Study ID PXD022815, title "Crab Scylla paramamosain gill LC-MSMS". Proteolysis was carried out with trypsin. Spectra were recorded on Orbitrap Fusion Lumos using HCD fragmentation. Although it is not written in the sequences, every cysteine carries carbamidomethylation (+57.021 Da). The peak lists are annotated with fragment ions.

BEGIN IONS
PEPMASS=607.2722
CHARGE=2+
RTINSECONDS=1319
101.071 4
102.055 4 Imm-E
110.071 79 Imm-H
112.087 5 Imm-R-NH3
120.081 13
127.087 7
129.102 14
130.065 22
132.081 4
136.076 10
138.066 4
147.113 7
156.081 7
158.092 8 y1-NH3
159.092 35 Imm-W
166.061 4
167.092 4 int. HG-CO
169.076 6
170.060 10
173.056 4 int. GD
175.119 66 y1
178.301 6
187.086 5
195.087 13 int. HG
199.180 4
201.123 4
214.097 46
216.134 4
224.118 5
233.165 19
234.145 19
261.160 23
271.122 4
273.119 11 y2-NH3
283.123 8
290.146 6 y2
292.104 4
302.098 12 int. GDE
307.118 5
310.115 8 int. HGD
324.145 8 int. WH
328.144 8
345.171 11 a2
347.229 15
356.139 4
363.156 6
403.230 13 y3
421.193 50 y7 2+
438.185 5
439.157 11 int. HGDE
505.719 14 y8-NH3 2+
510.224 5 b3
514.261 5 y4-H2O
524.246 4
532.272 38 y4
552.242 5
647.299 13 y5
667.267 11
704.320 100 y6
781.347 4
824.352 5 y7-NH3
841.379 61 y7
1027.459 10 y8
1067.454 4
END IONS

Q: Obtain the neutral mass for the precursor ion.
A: 1212.530 Da, the result of (m/z minus 1.00728) times 2.

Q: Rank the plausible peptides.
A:
* WWHGDEIDR - 99%

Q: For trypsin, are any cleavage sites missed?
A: No, none.

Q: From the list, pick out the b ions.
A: b3.